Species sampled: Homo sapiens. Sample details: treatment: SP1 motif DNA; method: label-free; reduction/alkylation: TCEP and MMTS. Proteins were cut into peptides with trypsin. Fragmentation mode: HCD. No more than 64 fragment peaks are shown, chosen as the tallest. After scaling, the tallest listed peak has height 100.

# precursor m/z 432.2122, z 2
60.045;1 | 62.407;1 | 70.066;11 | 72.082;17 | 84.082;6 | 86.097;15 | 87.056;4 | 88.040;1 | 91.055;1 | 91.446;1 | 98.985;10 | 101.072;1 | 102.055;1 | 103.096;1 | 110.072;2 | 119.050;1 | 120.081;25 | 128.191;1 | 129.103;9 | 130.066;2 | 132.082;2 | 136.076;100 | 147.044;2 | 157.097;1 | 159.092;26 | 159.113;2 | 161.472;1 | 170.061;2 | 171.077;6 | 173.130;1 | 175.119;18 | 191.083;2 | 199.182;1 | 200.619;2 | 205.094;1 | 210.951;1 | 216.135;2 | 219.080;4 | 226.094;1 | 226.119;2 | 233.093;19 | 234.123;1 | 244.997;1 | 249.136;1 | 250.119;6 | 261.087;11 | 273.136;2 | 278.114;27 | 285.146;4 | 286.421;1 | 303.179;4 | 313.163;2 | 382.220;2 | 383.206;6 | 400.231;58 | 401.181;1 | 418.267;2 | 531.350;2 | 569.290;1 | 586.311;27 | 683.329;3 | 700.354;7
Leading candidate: YNWPQR
Probability correct: 0.99
Mods: none
Share of listed intensity explained: 67%
Bond coverage: 5 of 5
Source protein: Exosome complex component 10 (EXOSC10, Q01780)
Location: 880-885
Taxon: Homo sapiens
Stretches of unproven order: none
Ion assignments: 136.076 imm Y | 400.231 y3 | 278.114 b2 | 586.311 y4 | 159.092 imm W | 175.119 y1 | 261.087 b2-NH3 | 70.066 imm P | 700.354 y5 | 250.119 a2 | 383.206 y3-NH3 | 303.179 y2 | 285.146 y4-NH3(2+) | 87.056 imm N | 683.329 y5-NH3 | 226.119 internal-PQ | 382.220 y3-H2O | 569.290 y4-NH3 | 101.072 imm Q